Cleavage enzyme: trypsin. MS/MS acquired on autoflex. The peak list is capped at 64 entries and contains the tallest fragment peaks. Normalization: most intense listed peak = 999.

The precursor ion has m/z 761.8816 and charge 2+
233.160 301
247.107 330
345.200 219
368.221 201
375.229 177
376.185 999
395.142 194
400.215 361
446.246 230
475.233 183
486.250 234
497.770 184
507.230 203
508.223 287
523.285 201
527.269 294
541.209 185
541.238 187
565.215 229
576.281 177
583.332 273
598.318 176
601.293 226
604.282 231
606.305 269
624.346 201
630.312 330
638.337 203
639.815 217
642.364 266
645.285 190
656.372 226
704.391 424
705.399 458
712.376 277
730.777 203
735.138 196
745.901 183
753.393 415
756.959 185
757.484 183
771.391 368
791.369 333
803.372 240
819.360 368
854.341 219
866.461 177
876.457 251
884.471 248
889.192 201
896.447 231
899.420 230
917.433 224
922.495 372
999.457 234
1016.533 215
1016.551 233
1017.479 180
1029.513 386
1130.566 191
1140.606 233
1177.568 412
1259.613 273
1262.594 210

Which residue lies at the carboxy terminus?
N (asparagine).

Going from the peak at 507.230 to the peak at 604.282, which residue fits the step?
A residue mass of 97.053, that of proline (P), matches the observed gap of 97.052.

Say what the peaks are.
y6 at 704.391 | y9 +PQS at 1016.533 | y11 +DM at 1262.594 | b3 +FLD at 376.185 | b4 +M at 507.230 | b5 +P at 604.282 | b7 +QS at 819.360 | b9 +PL at 1029.513 | y10-NH3 at 1130.566 | b11-H2O at 1259.613 | a2 at 233.160 | a5 at 576.281 | a7 at 791.369 | internal-PQSPL at 523.285

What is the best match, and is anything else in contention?
1) FLDMPQSPLFTLN 0.99

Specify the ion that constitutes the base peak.
You are looking at b3 at m/z 376.185, which corresponds to the first 3 residues (FLD), charge 1+.

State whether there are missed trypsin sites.
None present.

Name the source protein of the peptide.
UDP-glucose:glycoprotein glucosyltransferase 1 (UGGT1, Q9NYU2), residues 1061 to 1073.